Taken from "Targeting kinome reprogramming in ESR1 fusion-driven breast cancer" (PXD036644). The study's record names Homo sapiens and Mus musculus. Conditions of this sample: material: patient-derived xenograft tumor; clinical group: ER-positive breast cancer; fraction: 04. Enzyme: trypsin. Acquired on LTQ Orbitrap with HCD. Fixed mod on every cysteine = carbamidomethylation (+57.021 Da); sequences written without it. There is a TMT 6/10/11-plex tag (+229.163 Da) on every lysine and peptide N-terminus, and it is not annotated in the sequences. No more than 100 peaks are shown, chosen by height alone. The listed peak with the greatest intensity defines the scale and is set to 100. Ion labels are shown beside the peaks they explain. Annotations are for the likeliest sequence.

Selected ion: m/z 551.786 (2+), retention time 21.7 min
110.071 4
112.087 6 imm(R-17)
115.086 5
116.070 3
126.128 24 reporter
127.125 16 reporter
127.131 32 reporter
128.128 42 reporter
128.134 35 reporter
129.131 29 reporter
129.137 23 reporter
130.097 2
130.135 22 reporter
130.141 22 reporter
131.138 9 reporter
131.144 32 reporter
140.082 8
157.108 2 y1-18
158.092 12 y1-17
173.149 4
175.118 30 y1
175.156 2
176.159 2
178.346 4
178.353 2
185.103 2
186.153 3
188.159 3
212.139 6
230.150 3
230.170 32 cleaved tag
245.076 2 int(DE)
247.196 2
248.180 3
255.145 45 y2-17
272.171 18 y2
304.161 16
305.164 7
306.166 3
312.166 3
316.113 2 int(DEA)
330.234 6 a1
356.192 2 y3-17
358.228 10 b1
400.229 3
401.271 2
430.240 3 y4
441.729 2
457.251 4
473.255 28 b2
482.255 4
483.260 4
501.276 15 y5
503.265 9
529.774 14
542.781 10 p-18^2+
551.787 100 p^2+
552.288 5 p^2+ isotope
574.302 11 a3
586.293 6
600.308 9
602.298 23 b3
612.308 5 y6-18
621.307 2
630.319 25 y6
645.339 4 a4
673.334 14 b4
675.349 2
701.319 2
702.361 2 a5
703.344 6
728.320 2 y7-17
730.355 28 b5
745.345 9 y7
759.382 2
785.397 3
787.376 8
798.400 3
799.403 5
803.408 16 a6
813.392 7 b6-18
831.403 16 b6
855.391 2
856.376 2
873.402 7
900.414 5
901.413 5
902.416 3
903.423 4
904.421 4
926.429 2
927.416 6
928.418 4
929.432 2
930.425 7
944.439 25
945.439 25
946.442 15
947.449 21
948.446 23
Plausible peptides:
  QDEAGTPR, probability 99%
Chemical formula: C42[13C]4H76N13[15N]O17
Calculated mass: 1101.5617 Da
Explained intensity: 69%
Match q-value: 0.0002
Protein: DENN domain-containing protein 4B (DENND4B, O75064)
Location: 1047-1054
Species: Homo sapiens